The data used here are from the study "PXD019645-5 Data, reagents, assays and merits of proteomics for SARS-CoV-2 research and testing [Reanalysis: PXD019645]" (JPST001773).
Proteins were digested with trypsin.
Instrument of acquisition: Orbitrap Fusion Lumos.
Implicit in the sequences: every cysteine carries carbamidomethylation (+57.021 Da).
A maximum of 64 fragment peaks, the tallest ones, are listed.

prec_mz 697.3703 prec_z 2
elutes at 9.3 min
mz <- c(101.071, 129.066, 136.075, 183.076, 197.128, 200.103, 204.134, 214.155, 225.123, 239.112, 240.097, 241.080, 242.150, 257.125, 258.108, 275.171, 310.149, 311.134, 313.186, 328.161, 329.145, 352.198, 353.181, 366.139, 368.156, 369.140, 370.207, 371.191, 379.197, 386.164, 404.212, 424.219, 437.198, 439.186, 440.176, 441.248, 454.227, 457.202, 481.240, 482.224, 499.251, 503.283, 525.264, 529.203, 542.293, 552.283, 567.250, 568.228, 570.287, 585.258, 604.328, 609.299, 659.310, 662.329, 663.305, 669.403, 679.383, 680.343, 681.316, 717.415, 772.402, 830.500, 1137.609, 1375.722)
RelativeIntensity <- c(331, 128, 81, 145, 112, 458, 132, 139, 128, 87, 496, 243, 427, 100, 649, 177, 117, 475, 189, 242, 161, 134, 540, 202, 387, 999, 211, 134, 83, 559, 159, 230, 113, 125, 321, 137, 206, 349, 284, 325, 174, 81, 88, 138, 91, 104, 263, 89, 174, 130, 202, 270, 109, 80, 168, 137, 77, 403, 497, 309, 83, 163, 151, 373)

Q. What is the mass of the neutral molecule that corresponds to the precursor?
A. Multiplying (m/z − 1.00728) by 2 gives a neutral mass of 1392.726 Da.

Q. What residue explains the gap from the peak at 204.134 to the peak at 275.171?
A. A difference of 71.037 is observed; it matches alanine (A), residue mass 71.037.

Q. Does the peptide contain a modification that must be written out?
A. No modification to report.

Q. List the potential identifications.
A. {"QQGSYILTVEAGK": 0.99}

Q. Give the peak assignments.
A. a1 101.071, Imm-Y 136.075, y2 204.134, b2-H2O 239.112, b2-NH3 240.097, b2 257.125, y3 275.171, y4 404.212, y5 503.283, y6 604.328, b6-H2O 659.310, y7 717.415, b7-H2O 772.402, y8 830.500, y11 1137.609

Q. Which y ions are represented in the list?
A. y2, y3, y4, y5, y6, y7, y8 and y11.

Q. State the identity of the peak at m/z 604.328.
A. The peak at m/z 604.328 belongs to y6, i.e. the last 6 residues (TVEAGK), charge 1+.

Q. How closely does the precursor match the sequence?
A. Error +0.8 ppm vs. calculated m/z 697.3697.

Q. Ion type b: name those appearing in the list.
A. b2.